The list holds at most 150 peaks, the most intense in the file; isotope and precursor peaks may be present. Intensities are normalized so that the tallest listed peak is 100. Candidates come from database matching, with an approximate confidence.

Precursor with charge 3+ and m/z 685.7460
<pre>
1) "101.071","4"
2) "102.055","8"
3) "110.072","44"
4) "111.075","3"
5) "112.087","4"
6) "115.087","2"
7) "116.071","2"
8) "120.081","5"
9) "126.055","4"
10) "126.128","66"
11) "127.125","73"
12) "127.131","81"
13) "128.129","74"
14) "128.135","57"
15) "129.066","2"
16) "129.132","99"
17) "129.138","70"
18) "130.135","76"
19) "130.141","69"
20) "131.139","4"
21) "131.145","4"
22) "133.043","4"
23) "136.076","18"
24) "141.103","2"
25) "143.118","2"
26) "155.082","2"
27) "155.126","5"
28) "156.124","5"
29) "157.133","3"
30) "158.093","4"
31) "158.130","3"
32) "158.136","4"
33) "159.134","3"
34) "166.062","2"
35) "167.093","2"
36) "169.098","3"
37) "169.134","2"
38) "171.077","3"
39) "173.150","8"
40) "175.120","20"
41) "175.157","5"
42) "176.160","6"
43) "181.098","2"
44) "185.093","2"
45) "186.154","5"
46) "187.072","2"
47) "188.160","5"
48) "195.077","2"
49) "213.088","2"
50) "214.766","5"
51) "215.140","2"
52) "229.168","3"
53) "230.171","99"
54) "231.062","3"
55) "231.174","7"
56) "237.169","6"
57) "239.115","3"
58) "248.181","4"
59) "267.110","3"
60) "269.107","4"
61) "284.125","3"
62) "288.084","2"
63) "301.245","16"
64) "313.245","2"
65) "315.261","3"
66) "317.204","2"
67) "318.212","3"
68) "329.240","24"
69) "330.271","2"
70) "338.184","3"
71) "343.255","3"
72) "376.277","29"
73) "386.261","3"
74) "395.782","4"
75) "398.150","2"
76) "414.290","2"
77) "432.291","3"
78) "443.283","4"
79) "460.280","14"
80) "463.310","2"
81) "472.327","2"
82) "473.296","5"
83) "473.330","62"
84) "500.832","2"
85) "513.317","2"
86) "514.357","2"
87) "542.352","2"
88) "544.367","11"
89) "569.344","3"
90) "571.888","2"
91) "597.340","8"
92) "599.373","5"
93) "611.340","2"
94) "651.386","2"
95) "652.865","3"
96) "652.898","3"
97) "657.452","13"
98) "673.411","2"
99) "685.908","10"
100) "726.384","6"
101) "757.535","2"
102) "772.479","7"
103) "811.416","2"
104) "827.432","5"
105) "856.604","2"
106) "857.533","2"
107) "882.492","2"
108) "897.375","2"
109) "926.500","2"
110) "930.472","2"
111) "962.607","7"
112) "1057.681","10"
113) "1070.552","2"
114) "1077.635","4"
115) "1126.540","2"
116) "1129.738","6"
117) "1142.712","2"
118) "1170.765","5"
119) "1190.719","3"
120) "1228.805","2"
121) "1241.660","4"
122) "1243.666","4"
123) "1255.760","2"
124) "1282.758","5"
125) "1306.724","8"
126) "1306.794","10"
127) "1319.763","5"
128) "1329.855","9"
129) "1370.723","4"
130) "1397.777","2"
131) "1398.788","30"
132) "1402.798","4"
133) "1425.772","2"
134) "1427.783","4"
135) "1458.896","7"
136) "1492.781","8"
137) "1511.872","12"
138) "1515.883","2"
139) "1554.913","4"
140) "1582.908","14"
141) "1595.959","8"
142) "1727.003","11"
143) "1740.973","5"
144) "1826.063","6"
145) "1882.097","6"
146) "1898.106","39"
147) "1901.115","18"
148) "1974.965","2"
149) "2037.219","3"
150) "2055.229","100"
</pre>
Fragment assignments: 2055.229 p, 129.132 tag reporter, 230.171 whole tag, 127.131 tag reporter, 130.135 tag reporter, 128.129 tag reporter, 127.125 tag reporter, 129.138 tag reporter, 130.141 tag reporter, 126.128 tag reporter, 473.330 y2, 128.135 tag reporter, 110.072 Imm-H, 1398.788 b8, 376.277 y1, 329.240 b1, 301.245 a1, 1582.908 b10, 460.280 b2, 657.452 y4, 1511.872 b9, 544.367 y3, 1727.003 y11, 1329.855 y8, 1595.959 y10, 597.340 b3, 102.055 Imm-E, 231.174 whole tag 13C, 1458.896 y9, 772.479 y5, 726.384 b4, 1129.738 y6, 237.169 y2++, 827.432 b5, 131.145 tag reporter, 131.139 tag reporter, 1554.913 a10, 569.344 a3, 111.075 Imm-H 13C, 926.500 b6, 1228.805 y7, 673.411 internal TVK(+229.16)D, 398.150 internal MHE
Interpretation: (+229.16)-VMHETVK(+229.16)DLAPK(+229.16)
Est. probability: 0.99
Could also be: n/a
Chemical formula: C84[13C]12H162N19[15N]3O24S
Precursor mass error: -0.2 ppm
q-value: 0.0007
Taxon: Homo sapiens

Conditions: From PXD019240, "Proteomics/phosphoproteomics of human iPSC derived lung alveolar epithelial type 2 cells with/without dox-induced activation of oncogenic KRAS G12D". This one is from Homo sapiens. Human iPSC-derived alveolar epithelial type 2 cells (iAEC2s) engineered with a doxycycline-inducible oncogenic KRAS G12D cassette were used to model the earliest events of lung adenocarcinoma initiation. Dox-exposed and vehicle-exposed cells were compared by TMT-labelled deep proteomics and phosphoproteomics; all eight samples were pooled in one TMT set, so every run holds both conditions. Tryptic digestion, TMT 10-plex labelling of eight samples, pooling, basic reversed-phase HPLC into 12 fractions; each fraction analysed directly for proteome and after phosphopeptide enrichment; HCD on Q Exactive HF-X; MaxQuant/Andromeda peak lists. Cleaved with trypsin. MS instrument: Q Exactive HF-X. The software merged each recognised isotope cluster into one peak at charge 1.